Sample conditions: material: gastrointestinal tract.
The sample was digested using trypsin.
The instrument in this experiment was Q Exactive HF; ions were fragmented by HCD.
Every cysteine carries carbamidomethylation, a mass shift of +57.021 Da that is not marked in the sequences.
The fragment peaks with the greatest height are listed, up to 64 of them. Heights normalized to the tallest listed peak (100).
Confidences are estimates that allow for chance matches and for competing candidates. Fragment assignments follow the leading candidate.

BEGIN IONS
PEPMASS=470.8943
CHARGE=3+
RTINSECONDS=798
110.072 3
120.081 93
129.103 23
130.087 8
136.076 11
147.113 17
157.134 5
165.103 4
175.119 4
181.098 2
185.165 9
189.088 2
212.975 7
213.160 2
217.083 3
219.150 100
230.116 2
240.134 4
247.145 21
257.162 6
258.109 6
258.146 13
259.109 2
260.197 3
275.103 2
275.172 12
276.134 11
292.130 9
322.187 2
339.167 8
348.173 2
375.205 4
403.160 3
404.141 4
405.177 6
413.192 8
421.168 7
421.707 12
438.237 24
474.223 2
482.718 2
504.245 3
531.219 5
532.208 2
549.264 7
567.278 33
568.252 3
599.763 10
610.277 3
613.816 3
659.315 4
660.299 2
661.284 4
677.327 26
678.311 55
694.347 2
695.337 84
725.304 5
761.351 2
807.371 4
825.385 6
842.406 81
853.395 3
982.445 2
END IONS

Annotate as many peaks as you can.
y1 +R = 175.119 | y2 +F = 322.187 | y4 +QC = 610.277 | y5 +D = 725.304 | y6 +K = 853.395 | y7 +E = 982.445 | y9^2 +SE = 599.763 | b2 +VI = 213.160 | y7-H2O^2 = 482.718 | a2 = 185.165 | Imm-F = 120.081

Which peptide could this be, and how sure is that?
VISEEKDQCFR (high, 99%)

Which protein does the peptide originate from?
Latent-transforming growth factor beta-binding protein 4 isoform X1 (ltbp4, A0AC58HV37), residues 577 to 587.